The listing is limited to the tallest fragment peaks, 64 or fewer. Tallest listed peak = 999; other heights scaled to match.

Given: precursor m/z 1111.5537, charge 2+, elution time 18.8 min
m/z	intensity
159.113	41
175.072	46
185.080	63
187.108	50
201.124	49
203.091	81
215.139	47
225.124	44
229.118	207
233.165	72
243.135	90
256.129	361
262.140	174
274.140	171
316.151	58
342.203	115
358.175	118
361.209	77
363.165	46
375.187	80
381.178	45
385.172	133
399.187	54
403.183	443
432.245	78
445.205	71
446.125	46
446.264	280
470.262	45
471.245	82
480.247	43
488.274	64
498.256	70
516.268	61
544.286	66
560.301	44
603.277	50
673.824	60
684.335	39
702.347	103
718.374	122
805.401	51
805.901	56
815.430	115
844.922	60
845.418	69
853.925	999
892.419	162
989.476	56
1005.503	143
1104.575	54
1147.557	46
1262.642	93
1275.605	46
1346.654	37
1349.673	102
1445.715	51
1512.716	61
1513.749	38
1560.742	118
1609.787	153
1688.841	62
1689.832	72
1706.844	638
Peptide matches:
1) SSVELPPYSGTVLC[Propionamide]GTQAVDK [probable, 90%]
Modifications: propionamide on C14
Molecular formula: C96H156N24O34S
Theoretical neutral mass: 2221.0936 Da
Backbone bonds with an ion: 15 of 20
From protein: Ubiquitin carboxyl-terminal hydrolase 10 (USP10, Q14694)
Organism: Homo sapiens
Observed mass: 2221.093 Da
Residues whose order the peaks leave open: P7-Y8, G10-T11, G15-T16, D20-K21
Ion assignments: 853.925: y16 2+, 1706.844: y16, 403.183: b4, 256.129: b3-H2O, 229.118: VE internal, 262.140: y2, 274.140: b3, 892.419: y8, 1609.787: y15, 1005.503: y9, 385.172: b4-H2O, 718.374: y7, 358.175: PPY internal, 342.203: VEL internal, 1349.673: y13, 1262.642: y12, 243.135: EL internal, 375.187: a4, 432.245: y4, 361.209: y3, 1689.832: y16-H2O 13C, 445.205: PPYS internal, 498.256: b5-H2O, 845.418: y16-NH3 2+, 488.274: a5, 1688.841: y16-H2O, 516.268: b5, 844.922: y16-H2O 2+, 316.151: SVE internal, 805.901: y15 2+ 13C, 1104.575: y10, 805.401: y15 2+, 603.277: PPYSGT internal, 187.108: SV internal, 201.124: TV internal, 215.139: EL-CO internal, 175.072: b2, 560.301: y5, 225.124: EL-H2O internal, 159.113: SV-CO internal

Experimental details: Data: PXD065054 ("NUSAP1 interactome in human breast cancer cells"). The sample is from Homo sapiens. Anti-Flag magnetic bead IP from NETN lysate of MDA-MB-231 Flag-NUSAP1 cells (MG132 10 µM, 6 h); SDS-PAGE, in-gel trypsin digestion; nanoLC (EASY-nLC 1000) coupled to Q Exactive Plus; Proteome Discoverer. Recorded for this sample: strain: MDA-MB-231; material: cell lysate; genotype: stable Flag-NUSAP1 expression; health: triple-negative breast cancer; treatment: MG132; dose: 10 µM; time: 6 h; extract: anti-Flag immunoprecipitation. The sample was digested using trypsin. Fragmentation method: HCD.